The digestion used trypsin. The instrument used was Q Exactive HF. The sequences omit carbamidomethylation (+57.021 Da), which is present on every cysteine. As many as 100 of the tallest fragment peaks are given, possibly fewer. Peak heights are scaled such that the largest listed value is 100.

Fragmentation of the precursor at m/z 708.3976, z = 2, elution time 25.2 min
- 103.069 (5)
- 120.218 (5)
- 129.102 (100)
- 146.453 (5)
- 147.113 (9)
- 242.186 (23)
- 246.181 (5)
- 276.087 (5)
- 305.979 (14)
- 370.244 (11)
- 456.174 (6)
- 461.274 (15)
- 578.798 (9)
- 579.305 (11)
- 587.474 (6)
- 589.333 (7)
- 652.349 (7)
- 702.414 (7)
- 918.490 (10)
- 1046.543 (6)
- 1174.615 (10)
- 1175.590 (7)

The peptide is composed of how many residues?
12 amino acid residues.

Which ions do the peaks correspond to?
- 147.113: y1 +K
- 246.181: y2 +V
- 461.274: y4 +SQ
- 589.333: y5 +Q
- 702.414: y6 +L
- 918.490: y8 +SE
- 1046.543: y9 +Q
- 1174.615: y10 +Q
- 242.186: b2 +LK
- 370.244: b3 +Q
- 129.102: y1-H2O
- 578.798: y10-H2O 2+
- 579.305: y10-H2O 2+ iso1

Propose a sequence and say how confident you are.
LKQQSELQSQVK
Posterior probability: 0.99
Could also be: n/a

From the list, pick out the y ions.
y1, y2, y4, y5, y6, y8, y9 and y10.